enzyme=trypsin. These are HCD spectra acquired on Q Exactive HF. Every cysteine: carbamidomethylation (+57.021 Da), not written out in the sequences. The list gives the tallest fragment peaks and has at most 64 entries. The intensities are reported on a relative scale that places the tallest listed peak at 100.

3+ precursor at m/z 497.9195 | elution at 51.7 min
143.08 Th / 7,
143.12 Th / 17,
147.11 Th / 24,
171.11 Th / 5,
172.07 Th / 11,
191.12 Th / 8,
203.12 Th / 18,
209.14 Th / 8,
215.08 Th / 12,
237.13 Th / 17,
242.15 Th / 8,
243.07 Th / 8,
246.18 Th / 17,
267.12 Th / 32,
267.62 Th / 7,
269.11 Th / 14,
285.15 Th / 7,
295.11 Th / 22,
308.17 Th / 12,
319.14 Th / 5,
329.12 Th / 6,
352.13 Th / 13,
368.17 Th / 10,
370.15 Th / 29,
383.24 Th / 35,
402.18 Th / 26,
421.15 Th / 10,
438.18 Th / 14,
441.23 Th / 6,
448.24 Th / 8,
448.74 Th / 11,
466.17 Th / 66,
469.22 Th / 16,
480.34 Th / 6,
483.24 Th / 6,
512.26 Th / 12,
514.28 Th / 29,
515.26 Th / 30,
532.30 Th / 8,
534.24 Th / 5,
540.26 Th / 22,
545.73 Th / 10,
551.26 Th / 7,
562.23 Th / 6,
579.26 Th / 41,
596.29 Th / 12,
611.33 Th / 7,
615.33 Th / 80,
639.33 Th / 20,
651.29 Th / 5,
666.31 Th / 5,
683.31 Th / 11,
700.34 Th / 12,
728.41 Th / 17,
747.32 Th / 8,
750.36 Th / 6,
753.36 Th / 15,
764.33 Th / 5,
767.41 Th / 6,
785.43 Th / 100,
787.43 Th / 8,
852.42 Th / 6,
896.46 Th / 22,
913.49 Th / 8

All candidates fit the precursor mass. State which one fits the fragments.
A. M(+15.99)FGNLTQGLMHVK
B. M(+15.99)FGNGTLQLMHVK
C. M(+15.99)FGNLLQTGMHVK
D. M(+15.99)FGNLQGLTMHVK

Answer: D
The matched b and y ions number 9 for A, 7 for B, 9 for C and 14 for D.

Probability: 99%
Assignments: 143.12 (internal-GL-CO), 147.11 (y1+), 171.11 (internal-GL), 172.07 (internal-GN), 209.14 (internal-HV-CO), 237.13 (internal-HV), 242.15 (internal-LQ), 246.18 (y2+), 267.12 (a2+), 269.11 (internal-MH), 285.15 (internal-GNL), 295.11 (b2+), 308.17 (y5++), 319.14 (internal-FGN), 352.13 (b3+), 368.17 (internal-MHV), 370.15 (internal-TMH), 383.24 (y3+), 402.18 (b4-CH4SO+), 438.18 (a4+), 448.24 (y8-H2O++), 448.74 (y8-NH3++), 466.17 (b4+), 469.22 (internal-TMHV), 483.24 (internal-LTMH), 514.28 (y4+), 515.26 (b5-CH4SO+), 551.26 (a5+), 562.23 (b5-NH3+), 579.26 (b5+), 615.33 (y5+), 700.34 (b7-CH4SO+), 728.41 (y6+), 747.32 (b7-NH3+), 764.33 (b7+), 785.43 (y7+), 896.46 (y8-NH3+), 913.49 (y8+)